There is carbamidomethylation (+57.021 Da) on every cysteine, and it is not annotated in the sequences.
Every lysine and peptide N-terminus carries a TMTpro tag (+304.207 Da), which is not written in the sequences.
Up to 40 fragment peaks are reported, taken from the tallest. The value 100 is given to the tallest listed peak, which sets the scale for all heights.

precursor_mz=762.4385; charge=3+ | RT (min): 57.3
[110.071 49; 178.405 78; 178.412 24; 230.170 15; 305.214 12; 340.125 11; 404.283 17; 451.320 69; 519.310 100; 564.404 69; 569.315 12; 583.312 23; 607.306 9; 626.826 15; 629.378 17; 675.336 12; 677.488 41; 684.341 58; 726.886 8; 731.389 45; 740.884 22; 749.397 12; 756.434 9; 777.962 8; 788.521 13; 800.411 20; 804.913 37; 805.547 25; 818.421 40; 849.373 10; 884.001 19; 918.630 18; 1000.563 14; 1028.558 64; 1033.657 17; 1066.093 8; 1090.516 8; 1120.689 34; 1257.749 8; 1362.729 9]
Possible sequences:
1. VDPDSPLHSDLQILK | 0.99
PTMs: only the fixed ones; Formula: C90[13C]14H171N21[15N]4O31; Theoretical neutral mass: 2284.2924 Da; Share of listed intensity explained: 82%; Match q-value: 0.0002; Protein: Ubiquitin-conjugating enzyme E2 Q2 (UBE2Q2, Q8WVN8); Protein positions: 246-260; Organism: Homo sapiens; Measured neutral mass: 2284.294 Da; Residues whose order the peaks leave open: P3-D4, P6-L7
Assignments: 451.320 is y1 | 564.404 is y2 | 677.488 is y3 | 805.547 is y4 | 918.630 is y5 | 1033.657 is y6 | 1120.689 is y7 | 1257.749 is y8 | 629.378 is y8(2+) | 777.962 is y11(2+) | 884.001 is y13(2+) | 404.283 is b1 | 519.310 is b2 | 731.389 is b4 | 818.421 is b5 | 1028.558 is b7 | 583.312 is b8(2+) | 626.826 is b9(2+) | 684.341 is b10(2+) | 740.884 is b11(2+) | 804.913 is b12(2+) | 788.521 is y4-NH3 | 800.411 is b5-H2O | 675.336 is b10-H2O(2+) | 1000.563 is a7 | 756.434 is precursor-H2O(3+) | 340.125 is int. HSD | 110.071 is imm H | 305.214 is intact tag

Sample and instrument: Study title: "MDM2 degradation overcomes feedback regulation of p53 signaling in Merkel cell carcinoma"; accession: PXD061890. The sample is from Homo sapiens. enzyme=trypsin. Fragmentation was carried out by HCD, with Orbitrap Fusion Lumos as the instrument.